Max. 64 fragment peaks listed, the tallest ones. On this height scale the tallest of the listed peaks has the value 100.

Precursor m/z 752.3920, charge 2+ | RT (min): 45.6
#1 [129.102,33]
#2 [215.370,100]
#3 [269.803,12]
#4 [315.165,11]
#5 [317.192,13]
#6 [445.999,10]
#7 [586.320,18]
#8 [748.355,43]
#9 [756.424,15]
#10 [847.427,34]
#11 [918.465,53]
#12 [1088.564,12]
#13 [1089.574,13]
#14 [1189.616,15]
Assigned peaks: b(3)+ = 315.165 | y(3)+ = 317.192 | b(6)+ = 586.320 | y(8)+ = 748.355 | b(8)+ = 756.424 | y(9)+ = 847.427 | y(10)+ = 918.465 | y(12)+ = 1088.564 | y(12)+ iso1 = 1089.574 | y(13)+ = 1189.616
Shortlist:
- KADTGIAVSGATDAAR: high
Theoretical neutral mass: 1502.7689 Da
Precursor error: +0.4 ppm
Bond coverage: 6 of 15
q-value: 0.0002

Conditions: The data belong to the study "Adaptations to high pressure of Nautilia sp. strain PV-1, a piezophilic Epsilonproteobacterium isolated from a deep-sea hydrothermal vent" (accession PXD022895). In terms of species, the sample is from Nautilia sp. PV-1. The sample: strain: PV-1; material: cells; genome: NZ_CP026530. Proteolytic enzyme: trypsin. The experiment used Q Exactive HF as its mass spectrometer.